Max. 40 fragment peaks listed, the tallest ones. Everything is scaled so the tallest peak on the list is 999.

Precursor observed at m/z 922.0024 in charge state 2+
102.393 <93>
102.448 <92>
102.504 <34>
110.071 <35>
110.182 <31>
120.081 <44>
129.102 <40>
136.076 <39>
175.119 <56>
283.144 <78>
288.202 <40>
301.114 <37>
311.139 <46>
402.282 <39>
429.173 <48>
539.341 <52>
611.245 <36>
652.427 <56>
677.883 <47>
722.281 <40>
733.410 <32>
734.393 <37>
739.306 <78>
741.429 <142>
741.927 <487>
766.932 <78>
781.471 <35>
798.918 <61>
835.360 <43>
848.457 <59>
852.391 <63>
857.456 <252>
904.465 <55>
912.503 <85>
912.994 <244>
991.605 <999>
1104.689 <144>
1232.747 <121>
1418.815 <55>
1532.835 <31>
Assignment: FYNGEQIPLELHKVR
Confidence: 99%
Modifications: none | Chemical formula: C85H131N23O23 | Calculated monoisotopic mass: 1841.9788 Da | Error: +6.2 ppm | Protein: Tryptophanase (Amuc_1995, B2UP35) | Residues: 11-25 | Species: Akkermansia muciniphila | Precursor neutral mass: 1841.990 Da
Fragment annotation:
991.605	y_8
912.994	p-18^2
1104.689	y_9
1232.747	y_10
283.144	a_2
739.306	b_6
766.932	y_13^2
852.391	b_7
848.457	y_14^2
175.119	y_1
652.427	y_5
1418.815	y_12
539.341	y_4
429.173	internal-NGEQ
311.139	b_2
120.081	immonium F
835.360	b_7-17
722.281	b_6-17
136.076	immonium Y
402.282	y_3
301.114	internal-NGE
611.245	b_5
781.471	y_6
110.071	immonium H
1532.835	y_13

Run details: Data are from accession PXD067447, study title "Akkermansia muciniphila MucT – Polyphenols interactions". Sampled organism(s): Akkermansia muciniphila ATCC BAA-835. Protease used: trypsin. For these measurements the instrument was Orbitrap Exploris 480 and fragmentation was done by HCD.